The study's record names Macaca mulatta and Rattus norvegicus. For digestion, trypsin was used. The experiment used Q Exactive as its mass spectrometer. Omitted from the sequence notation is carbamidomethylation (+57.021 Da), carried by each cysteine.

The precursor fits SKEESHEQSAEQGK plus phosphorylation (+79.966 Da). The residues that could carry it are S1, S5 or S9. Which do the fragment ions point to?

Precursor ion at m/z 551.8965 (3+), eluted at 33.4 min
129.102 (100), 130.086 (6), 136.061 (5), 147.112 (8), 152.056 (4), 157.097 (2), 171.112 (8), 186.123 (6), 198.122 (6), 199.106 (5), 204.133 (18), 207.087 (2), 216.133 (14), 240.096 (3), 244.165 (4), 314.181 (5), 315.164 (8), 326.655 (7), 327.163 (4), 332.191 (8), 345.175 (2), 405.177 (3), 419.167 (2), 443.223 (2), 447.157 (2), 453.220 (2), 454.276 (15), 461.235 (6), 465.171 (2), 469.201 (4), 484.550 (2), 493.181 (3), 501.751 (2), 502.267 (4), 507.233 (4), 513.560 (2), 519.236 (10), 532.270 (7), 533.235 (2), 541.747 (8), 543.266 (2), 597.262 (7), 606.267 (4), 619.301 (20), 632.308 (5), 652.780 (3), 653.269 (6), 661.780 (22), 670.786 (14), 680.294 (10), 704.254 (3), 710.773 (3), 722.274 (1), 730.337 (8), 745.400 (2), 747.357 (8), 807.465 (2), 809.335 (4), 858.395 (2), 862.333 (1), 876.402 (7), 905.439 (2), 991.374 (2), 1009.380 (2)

The modification is located at S5, i.e. SKEES(+79.97)HEQSAEQGK. b2 at 216.133 and b3 at 345.175 can be explained by S5 but not by S1. Agreement with y6 at 619.301, y7 at 747.357 and y8 at 876.402 is found for S5 but not for S9.

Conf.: 99%
Labelled peaks:
  129.10 y1-18
  130.09 y1-17
  147.11 y1
  186.12 y2-18
  198.12 b2-18
  199.11 b2-17
  204.13 y2
  216.13 b2
  314.18 y3-18
  315.16 y3-17
  327.16 b3-18
  332.19 y3
  345.18 b3
  405.18 b7-98^2
  443.22 y4-18
  461.24 y4
  469.20 b8-98^2
  507.23 y9^2
  519.24 prec-98^3
  532.27 y5
  541.75 y10-98^2
  606.27 y11-98^2
  619.30 y6
  670.79 y12-98^2
  680.29 b6-98
  710.77 y12-18^2
  730.34 y7-17
  747.36 y7
  809.34 b7-98
  858.40 y8-18
  876.40 y8